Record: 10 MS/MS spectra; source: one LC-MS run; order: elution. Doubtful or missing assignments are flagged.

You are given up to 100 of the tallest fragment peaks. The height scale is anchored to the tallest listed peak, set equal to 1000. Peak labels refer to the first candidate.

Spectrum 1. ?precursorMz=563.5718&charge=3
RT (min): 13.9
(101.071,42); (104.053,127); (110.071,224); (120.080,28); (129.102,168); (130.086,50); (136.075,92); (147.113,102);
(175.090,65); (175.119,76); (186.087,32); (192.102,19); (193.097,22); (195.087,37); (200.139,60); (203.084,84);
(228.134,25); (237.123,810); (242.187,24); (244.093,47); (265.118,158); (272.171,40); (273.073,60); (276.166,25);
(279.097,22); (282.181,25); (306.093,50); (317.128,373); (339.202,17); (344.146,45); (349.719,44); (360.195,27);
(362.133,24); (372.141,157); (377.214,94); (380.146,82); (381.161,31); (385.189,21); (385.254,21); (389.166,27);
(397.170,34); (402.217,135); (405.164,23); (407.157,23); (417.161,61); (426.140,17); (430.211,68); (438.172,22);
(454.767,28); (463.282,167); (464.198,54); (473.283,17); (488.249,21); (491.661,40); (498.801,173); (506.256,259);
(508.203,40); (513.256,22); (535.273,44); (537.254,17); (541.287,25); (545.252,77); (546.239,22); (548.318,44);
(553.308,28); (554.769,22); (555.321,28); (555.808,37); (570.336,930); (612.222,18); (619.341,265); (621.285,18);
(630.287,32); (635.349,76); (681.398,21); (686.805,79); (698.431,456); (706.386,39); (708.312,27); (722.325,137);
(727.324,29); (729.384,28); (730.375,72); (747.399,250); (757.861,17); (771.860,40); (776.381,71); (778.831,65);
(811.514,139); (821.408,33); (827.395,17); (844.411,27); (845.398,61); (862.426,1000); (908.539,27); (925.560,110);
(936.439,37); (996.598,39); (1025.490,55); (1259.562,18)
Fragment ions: 175.119 = y1 +R | 272.171 = y2 +P | 385.254 = y3 +I | 548.318 = y4 +Y | 635.349 = y5 +S | 706.386 = y6 +A | 821.408 = y7 +D | 936.439 = y8 +D | 537.254 = y9^2 +H | 1259.562 = y11 +GE | 630.287 = y11^2 | 727.324 = y13^2 +GH | 778.831 = y14^2 +C | 491.661 = b9^2 | 621.285 = y11-H2O^2 | 104.053 = immonium M | 110.071 = immonium H | 136.075 = immonium Y
First choice: MCGHGEHDDASYIPR picked at isotope +1 (90%)

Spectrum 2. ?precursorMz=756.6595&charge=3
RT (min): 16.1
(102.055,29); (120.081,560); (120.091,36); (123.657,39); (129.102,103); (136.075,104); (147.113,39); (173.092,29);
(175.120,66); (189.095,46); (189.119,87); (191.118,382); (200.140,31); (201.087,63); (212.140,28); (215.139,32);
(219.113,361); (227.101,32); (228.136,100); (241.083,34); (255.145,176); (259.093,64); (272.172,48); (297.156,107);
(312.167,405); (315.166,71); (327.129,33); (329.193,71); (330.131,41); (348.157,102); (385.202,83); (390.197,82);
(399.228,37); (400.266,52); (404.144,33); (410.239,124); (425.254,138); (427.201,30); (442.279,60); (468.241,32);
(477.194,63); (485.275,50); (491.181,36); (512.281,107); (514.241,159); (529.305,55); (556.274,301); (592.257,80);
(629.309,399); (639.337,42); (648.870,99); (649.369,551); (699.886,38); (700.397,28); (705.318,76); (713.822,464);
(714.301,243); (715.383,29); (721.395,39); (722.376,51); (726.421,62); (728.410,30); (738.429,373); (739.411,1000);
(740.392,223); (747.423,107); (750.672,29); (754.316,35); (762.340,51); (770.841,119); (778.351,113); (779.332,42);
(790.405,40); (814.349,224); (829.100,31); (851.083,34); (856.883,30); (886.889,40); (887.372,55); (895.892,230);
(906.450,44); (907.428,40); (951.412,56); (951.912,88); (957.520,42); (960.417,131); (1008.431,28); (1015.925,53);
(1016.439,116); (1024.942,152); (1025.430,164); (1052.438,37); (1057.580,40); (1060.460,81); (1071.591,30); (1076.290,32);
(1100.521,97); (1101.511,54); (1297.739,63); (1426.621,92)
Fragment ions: 147.113 = y1 +K | 390.197 = y3 +NE | 592.257 = y5 +SD | 778.351 = y6 +W | 906.450 = y7 +K | 1100.521 = y9 +GH | 1426.621 = y12 +PND | 713.822 = y12^2 | 770.841 = y13^2 +N | 814.349 = y14^2 +S | 895.892 = y15^2 +Y | 960.417 = y16^2 +E | 1024.942 = y17^2 +E | 1060.460 = y18^2 +A | 219.113 = b2 +FA | 348.157 = b3 +E | 477.194 = b4 +E | 1052.438 = b9 | 129.102 = y1-H2O | 705.318 = y12-NH3^2 | 762.340 = y13-NH3^2 | 886.889 = y15-H2O^2 | 887.372 = y15-NH3^2 | 951.412 = y16-H2O^2 | 951.912 = y16-NH3^2 | 1015.925 = y17-H2O^2 | 1016.439 = y17-NH3^2 | 191.118 = a2 | 327.129 = internal PND | 330.131 = internal AEE | 102.055 = immonium E | 120.081 = immonium F | 136.075 = immonium Y
First choice: FAEEYSNPNDGHKWSDNEK picked at isotope +1 (99%)

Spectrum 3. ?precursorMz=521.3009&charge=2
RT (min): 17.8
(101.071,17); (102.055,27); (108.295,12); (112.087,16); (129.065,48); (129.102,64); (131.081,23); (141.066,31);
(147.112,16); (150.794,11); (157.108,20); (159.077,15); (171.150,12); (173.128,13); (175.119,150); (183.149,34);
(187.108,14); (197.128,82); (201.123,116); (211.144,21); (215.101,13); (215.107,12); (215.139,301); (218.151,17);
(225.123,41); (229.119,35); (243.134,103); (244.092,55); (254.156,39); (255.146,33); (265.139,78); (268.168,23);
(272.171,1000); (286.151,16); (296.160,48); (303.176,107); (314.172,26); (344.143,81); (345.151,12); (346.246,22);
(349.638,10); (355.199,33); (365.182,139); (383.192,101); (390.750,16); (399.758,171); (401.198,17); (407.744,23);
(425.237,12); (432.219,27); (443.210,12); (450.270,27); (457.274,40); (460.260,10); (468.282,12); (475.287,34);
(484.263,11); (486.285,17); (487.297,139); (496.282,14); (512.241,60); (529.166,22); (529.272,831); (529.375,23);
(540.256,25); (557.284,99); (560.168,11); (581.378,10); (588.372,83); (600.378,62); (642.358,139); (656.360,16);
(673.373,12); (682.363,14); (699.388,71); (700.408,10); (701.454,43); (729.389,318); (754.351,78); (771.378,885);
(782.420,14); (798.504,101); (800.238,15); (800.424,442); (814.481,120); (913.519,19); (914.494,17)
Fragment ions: 147.112 = y1 +K | 218.151 = y2 +A | 346.246 = y3 +K | 475.287 = y4 +E | 588.372 = y5 +L | 701.454 = y6 +L | 798.504 = y7 +P | 399.758 = y7^2 | 457.274 = y8^2 +D | 129.065 = b2 +AG | 244.092 = b3 +D | 129.102 = y1-H2O | 201.123 = y2-NH3 | 390.750 = y7-H2O^2 | 101.071 = a2 | 102.055 = immonium E
First choice: AGDPLLEKAK (90%)

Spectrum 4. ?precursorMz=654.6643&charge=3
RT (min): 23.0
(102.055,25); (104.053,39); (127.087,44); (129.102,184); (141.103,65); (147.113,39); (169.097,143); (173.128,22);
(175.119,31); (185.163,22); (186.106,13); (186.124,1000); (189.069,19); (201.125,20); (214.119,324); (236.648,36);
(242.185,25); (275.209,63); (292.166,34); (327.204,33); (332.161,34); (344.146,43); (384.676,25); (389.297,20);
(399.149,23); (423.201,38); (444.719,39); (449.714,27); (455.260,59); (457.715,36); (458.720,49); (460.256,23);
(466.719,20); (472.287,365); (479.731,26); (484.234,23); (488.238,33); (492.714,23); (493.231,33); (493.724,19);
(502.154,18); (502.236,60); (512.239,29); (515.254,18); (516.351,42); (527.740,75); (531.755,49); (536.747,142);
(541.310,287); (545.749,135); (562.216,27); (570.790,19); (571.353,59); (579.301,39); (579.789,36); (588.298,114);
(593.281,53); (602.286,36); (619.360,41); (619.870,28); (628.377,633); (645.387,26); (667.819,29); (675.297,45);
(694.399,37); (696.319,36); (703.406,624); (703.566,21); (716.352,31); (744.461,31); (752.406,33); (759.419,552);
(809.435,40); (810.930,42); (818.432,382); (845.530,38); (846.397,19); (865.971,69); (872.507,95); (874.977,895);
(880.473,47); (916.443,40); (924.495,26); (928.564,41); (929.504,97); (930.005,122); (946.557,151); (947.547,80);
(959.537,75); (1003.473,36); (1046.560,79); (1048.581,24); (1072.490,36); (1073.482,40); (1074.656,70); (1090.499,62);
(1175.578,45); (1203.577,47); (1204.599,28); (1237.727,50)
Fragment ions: 175.119 = y1 +R | 472.287 = y4 +PSL | 236.648 = y4^2 | 571.353 = y5 +V | 628.377 = y6 +G | 759.419 = y7 +M | 872.507 = y8 +I | 959.537 = y9 +S | 1046.560 = y10 +S | 716.352 = b5 | 423.201 = b6^2 +E | 916.443 = b7 +A | 458.720 = b7^2 | 1003.473 = b8 +S | 502.236 = b8^2 | 1090.499 = b9 +S | 545.749 = b9^2 | 1203.577 = b10 +I | 602.286 = b10^2 | 667.819 = b11^2 +M | 696.319 = b12^2 +G | 455.260 = y4-NH3 | 449.714 = b7-H2O^2 | 493.231 = b8-H2O^2 | 493.724 = b8-NH3^2 | 1072.490 = b9-H2O | 1073.482 = b9-NH3 | 536.747 = b9-H2O^2 | 593.281 = b10-H2O^2 | 1175.578 = a10 | 102.055 = immonium E | 104.053 = immonium M
First choice: RKQC(pam)EEASSIMGVPSLR (35%); else another sequence or form (65%)

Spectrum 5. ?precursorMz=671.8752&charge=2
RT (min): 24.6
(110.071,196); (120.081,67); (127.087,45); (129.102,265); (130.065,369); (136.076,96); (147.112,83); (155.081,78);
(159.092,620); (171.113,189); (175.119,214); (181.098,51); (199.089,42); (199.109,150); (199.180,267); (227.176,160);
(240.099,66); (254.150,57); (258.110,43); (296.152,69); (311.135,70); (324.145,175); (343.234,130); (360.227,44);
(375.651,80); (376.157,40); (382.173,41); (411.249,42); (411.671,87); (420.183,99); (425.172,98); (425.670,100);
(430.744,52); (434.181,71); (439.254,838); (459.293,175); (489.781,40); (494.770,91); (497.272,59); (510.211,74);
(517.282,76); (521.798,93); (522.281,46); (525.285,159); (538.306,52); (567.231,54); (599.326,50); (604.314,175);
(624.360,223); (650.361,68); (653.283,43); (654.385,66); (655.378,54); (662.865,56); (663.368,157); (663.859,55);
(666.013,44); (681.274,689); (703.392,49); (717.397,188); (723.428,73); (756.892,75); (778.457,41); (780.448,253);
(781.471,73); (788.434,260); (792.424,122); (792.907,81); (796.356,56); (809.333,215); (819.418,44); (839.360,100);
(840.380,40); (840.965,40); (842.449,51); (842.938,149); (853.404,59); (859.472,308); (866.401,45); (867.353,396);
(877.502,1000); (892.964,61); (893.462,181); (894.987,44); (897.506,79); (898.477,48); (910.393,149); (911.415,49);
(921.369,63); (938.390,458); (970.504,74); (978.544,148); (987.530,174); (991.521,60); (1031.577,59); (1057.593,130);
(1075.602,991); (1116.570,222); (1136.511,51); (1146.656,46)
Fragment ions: 147.112 = y1 +K | 343.234 = y3 +PV | 517.282 = y4 +C(pam) | 604.314 = y5 +S | 717.397 = y6 +L | 788.434 = y7 +A | 859.472 = y8 +A | 987.530 = y9 +Q | 1116.570 = y10 +E | 227.176 = b2 +LL | 129.102 = y1-H2O | 842.449 = y8-NH3 | 970.504 = y9-NH3 | 199.180 = a2 | 662.865 = prec-H2O^2
First choice: LLEQAALSC(pam)PVK (75%); else another sequence or form (25%)

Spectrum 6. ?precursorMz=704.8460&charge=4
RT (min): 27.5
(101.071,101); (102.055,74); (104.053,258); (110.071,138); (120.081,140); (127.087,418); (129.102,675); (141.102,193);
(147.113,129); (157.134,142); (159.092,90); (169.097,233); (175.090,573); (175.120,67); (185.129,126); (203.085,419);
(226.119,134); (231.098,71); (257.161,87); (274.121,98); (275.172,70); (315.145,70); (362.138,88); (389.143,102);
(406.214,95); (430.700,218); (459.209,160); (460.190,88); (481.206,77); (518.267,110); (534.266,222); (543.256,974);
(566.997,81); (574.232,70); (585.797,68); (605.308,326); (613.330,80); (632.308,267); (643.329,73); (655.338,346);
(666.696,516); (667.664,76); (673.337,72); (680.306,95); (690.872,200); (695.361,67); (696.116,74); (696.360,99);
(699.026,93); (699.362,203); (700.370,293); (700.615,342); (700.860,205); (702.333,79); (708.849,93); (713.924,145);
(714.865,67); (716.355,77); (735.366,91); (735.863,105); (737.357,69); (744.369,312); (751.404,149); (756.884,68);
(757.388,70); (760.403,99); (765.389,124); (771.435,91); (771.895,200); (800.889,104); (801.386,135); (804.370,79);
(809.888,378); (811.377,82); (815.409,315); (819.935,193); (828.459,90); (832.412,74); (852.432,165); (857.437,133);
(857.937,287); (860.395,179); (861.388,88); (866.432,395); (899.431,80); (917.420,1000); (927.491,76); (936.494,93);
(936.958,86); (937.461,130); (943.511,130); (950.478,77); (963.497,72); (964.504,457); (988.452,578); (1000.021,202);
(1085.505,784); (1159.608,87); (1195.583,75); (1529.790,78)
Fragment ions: 147.113 = y1 +K | 275.172 = y2 +Q | 406.214 = y3 +M | 534.266 = y5 +GA | 605.308 = y6 +A | 860.395 = y9 +GT(-h2o)D | 430.700 = y9^2 | 917.420 = y10 +G | 459.209 = y10^2 | 988.452 = y11 +A | 1085.505 = y12 +P | 543.256 = y12^2 | 203.085 = b2 +AM | 274.121 = b3 +A | 460.190 = b5 +DA | 574.232 = b6 +N | 815.409 = b8 +KI | 943.511 = b9 +K | 744.369 = b13^2 | 809.888 = b14^2 +M | 866.432 = b15^2 +L | 950.478 = b17^2 +PA | 129.102 = y1-H2O | 257.161 = y2-H2O | 735.366 = b13-H2O^2 | 735.863 = b13-NH3^2 | 800.889 = b14-H2O^2 | 801.386 = b14-NH3^2 | 857.437 = b15-H2O^2 | 175.090 = a2 | 141.102 = internal PA-CO | 169.097 = internal PA | 226.119 = internal PAG | 231.098 = internal TE | 315.145 = internal WQ | 362.138 = internal TEM | 481.206 = internal PAGGT(-h2o)D | 101.071 = immonium Q | 102.055 = immonium E | 104.053 = immonium M | 159.092 = immonium W
First choice: AMADANKIKWQTEMLPAGGT(-h2o)DAGAMQK (55%); else AMADANKIKWQTEMLPAGGTD(-h2o)AGAMQK (35%)
The peaks do not settle the modification site.

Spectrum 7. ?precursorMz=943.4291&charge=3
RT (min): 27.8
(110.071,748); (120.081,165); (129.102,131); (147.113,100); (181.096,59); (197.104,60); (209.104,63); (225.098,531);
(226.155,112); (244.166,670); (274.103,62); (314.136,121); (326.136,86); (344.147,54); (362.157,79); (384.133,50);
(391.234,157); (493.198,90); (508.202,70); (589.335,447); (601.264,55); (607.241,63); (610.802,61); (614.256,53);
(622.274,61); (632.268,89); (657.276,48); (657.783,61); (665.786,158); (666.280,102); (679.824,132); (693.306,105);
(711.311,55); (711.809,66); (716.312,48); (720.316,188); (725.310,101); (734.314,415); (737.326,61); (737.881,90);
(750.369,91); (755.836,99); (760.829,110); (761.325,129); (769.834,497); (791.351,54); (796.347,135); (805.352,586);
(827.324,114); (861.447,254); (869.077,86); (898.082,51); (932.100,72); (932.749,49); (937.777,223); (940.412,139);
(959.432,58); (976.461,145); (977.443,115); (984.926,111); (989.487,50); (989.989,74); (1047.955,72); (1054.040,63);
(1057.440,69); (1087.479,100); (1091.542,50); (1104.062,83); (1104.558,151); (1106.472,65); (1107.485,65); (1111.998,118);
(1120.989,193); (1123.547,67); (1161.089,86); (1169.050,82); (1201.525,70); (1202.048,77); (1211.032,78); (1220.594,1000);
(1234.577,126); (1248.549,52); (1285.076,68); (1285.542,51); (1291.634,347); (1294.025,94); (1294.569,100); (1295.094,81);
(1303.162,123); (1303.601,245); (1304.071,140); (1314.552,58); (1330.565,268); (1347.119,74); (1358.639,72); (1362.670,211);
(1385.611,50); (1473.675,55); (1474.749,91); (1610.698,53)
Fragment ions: 147.113 = y1 +K | 244.166 = y2 +P | 391.234 = y3 +F | 589.335 = y5 +PT | 861.447 = y8 +GSQ | 1123.547 = y10 +FD | 1220.594 = y11 +P | 610.802 = y11^2 | 1291.634 = y12 +A | 1362.670 = y13 +A | 225.098 = b2 +HS | 362.157 = b3 +H | 493.198 = b4 +M | 607.241 = b5 +N | 827.324 = b7 +GY | 940.412 = b8 +L | 1087.479 = b9 +F | 657.276 = b11^2 +N(-nh3)E | 129.102 = y1-H2O | 226.155 = y2-H2O | 344.147 = b3-H2O | 197.104 = a2 | 632.268 = internal PFDGSQ | 110.071 = immonium H | 120.081 = immonium F | 657.783 = b11^2 13C
First choice: HSHMNGYLFN(-nh3)EH(ox)AAPFDGSQPTFPK (75%); else another sequence or form (25%)

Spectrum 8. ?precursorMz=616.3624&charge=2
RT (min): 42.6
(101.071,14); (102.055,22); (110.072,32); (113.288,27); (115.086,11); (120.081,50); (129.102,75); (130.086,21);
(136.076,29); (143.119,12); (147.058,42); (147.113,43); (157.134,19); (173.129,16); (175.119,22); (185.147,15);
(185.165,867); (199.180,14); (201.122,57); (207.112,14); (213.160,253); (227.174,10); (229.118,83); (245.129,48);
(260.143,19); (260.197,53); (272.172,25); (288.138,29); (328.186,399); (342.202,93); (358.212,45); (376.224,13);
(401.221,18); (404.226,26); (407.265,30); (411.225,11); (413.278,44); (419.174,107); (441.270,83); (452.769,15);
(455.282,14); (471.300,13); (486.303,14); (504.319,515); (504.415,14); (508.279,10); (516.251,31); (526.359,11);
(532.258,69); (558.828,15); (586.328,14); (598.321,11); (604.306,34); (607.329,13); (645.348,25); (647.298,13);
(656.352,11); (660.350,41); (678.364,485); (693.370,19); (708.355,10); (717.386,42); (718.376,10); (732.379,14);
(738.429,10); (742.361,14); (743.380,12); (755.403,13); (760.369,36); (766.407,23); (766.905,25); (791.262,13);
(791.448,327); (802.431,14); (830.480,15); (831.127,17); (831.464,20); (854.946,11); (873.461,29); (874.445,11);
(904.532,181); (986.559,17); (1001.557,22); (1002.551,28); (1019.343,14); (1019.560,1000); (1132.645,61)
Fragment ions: 147.113 = y1 +K | 260.197 = y2 +L | 407.265 = y3 +F | 504.319 = y4 +P | 678.364 = y5 +C(pam) | 791.448 = y6 +I | 904.532 = y7 +L | 452.769 = y7^2 | 1019.560 = y8 +D | 1132.645 = y9 +I | 213.160 = b2 +VI | 328.186 = b3 +D | 441.270 = b4 +L | 129.102 = y1-H2O | 130.086 = y1-NH3 | 1001.557 = y8-H2O | 185.165 = a2 | 413.278 = a4 | 199.180 = internal LI-CO | 201.122 = internal ID-CO | 227.174 = internal LI | 229.118 = internal ID | 245.129 = internal PF | 260.143 = internal IC(pam)-CO | 288.138 = internal IC(pam) | 342.202 = internal IDL | 358.212 = internal PFL | 401.221 = internal LIC(pam) | 419.174 = internal C(pam)PF | 516.251 = internal DLIC(pam) | 532.258 = internal IC(pam)PF | 120.081 = immonium F | 1002.551 = y8-H2O 13C
First choice: VIDLIC(pam)PFLK (75%); else another sequence or form (25%)

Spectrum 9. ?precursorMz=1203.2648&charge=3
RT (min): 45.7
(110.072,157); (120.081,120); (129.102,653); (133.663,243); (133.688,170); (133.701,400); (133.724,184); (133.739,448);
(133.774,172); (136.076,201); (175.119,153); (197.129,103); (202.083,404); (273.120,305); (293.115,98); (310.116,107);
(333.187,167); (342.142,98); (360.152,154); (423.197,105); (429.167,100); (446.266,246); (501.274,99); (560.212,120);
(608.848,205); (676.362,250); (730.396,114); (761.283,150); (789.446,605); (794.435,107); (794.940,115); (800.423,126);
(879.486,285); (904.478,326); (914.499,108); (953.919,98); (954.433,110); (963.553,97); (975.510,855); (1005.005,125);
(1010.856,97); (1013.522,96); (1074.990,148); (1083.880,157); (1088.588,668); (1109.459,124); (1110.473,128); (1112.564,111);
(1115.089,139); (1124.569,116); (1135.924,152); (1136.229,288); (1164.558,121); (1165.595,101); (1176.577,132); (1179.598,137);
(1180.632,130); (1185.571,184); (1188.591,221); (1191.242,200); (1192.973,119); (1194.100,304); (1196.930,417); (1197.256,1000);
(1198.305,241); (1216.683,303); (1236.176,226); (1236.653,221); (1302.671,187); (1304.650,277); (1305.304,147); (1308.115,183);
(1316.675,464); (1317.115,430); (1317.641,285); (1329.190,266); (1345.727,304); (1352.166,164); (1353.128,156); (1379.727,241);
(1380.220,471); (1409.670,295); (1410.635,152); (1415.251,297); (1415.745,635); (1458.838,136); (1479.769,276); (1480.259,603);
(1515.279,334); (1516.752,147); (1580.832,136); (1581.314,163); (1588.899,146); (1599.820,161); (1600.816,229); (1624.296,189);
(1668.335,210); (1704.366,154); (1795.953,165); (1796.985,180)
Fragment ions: 175.119 = y1 +R | 333.187 = y3 +GT | 446.266 = y4 +I | 676.362 = y6 +TE | 789.446 = y7 +L | 904.478 = y8 +D | 975.510 = y9 +A | 1088.588 = y10 +I | 1216.683 = y11 +K | 608.848 = y11^2 | 1345.727 = y12 +E | 1458.838 = y13 +L | 794.435 = y14^2 +E | 879.486 = y16^2 +GI | 1115.089 = y20^2 | 1179.598 = y21^2 +E | 1236.176 = y22^2 +L | 1329.190 = y23^2 +W | 1379.727 = y24^2 +T | 1415.251 = y25^2 +A | 1479.769 = y26^2 +E | 1515.279 = y27^2 +A | 1624.296 = y29^2 +SM | 202.083 = b2 +SN | 273.120 = b3 +A | 360.152 = b4 +S | 953.919 = b18^2 | 1074.990 = b20^2 +IE | 1352.166 = b25^2 | 1409.670 = b26^2 +D | 1516.752 = b28^2 +LT | 342.142 = b4-H2O | 429.167 = b5-H2O | 560.212 = b6-H2O | 761.283 = b8-NH3 | 1308.115 = b24-NH3^2 | 1196.930 = prec-H2O^3 | 1197.256 = prec-NH3^3 | 794.940 = y14^2 13C | 1380.220 = y24^2 13C | 1415.745 = y25^2 13C | 1480.259 = y26^2 13C
First choice: SNASSMAEATWLEREGEGIELEKIADLTEIGTR picked at isotope +1 (99%)

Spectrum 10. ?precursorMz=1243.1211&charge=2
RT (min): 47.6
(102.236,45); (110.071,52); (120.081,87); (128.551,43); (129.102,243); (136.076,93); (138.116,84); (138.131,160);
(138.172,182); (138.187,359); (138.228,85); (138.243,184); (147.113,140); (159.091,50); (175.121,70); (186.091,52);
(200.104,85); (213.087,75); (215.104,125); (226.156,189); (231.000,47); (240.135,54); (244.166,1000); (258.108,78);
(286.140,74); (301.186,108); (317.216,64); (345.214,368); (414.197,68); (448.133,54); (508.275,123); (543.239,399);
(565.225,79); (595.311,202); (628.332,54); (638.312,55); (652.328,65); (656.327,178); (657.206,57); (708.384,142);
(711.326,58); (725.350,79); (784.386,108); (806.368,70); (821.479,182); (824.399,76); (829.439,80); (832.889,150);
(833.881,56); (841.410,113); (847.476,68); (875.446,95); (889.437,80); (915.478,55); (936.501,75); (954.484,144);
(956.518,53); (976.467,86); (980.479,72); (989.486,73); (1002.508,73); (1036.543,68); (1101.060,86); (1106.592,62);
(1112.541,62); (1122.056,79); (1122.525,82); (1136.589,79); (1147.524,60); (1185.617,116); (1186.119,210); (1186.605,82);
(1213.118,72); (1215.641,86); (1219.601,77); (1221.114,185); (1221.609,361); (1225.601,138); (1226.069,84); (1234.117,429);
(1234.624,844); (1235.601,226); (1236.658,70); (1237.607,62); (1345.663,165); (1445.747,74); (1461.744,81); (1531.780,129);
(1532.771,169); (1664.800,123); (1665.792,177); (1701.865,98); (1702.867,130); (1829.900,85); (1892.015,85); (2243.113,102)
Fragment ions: no assignments
First choice: no reliable match

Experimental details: The sample analysed here came from Akkermansia muciniphila ATCC BAA-835. Recorded for this sample: strain: MucT (ATCC BAA-835); material: cells; medium: basal medium; treatment: vehicle control; time: 12 h. Digestion protease: trypsin. Instrument and fragmentation method: Orbitrap Exploris 480, HCD.